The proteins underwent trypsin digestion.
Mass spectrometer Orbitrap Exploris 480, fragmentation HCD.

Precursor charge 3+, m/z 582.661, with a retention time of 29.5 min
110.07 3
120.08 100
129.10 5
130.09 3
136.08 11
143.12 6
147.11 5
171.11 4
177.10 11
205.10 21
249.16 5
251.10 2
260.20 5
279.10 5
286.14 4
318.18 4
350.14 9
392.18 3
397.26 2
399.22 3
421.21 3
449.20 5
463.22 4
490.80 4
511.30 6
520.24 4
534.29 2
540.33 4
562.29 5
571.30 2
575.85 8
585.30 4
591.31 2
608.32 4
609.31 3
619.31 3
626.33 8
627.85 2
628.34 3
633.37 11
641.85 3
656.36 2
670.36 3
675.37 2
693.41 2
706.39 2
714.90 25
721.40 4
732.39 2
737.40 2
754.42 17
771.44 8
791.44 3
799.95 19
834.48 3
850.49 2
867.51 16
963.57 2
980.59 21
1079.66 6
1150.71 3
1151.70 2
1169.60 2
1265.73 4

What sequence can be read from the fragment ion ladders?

Precursor (3+) at m/z 582.661: neutral mass 1744.961 Da.

y ladder (C-terminus first), start = water + proton (19.018):
y1 147.11: +128.09 = K
y2 260.20: +113.09 = L/I
y3 397.26: +137.06 = H
y4 511.30: +114.04 = N
y5 626.33: +115.03 = D
y6 754.42: +128.09 = K
y7 867.51: +113.09 = L/I
y8 980.59: +113.08 = L/I
y9 1079.66: +99.07 = V
y 1265.73: +186.07 = a mass that would fit W, or A + D, or E + G
End of the y ladder to MH+: 480.24 = unidentified residues

From a start of one proton (1.007), the b ions read from the N-terminal end:
b2 205.10: +204.09 = a mass that would fit F + G
b3 318.18: +113.08 = L/I

b 318.18 plus y 1265.73 differs from the neutral mass plus two protons by 163.07 = Y

These singly charged ions give only part of the sequence: <204.09>LY<186.07>VLLKDNHLK. Leu and Ile weigh the same, so both are written L.

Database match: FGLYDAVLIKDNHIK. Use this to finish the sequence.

- FG: calculated 204.090, observed 204.09
- DA: calculated 186.064, observed 186.07
Total: 1744.951 Da calculated, 1744.961 Da from the precursor.

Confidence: high
Peaks accounted for: 147.11 -> y1+, 260.20 -> y2+, 397.26 -> y3+, 511.30 -> y4+, 626.33 -> y5+, 754.42 -> y6+, 867.51 -> y7+, 980.59 -> y8+, 490.80 -> y8++, 1079.66 -> y9+, 540.33 -> y9++, 575.85 -> y10++, 1265.73 -> y11+, 633.37 -> y11++, 714.90 -> y12++, 771.44 -> y13++, 799.95 -> y14++, 205.10 -> b2+, 318.18 -> b3+, 129.10 -> y1-H2O+, 130.09 -> y1-NH3+, 608.32 -> y5-H2O+, 737.40 -> y6-NH3+, 850.49 -> y7-NH3+, 963.57 -> y8-NH3+, 706.39 -> y12-NH3++, 791.44 -> b14-H2O++, 177.10 -> a2+, 143.12 -> int(GL-CO), 171.11 -> int(GL), 251.10 -> int(YD-CO), 279.10 -> int(YD), 286.14 -> int(DAV), 350.14 -> int(YDA), 392.18 -> int(LYD), 399.22 -> int(DAVL), 449.20 -> int(GLYD), 463.22 -> int(LYDA), 110.07 -> imm H, 120.08 -> imm F, 136.08 -> imm Y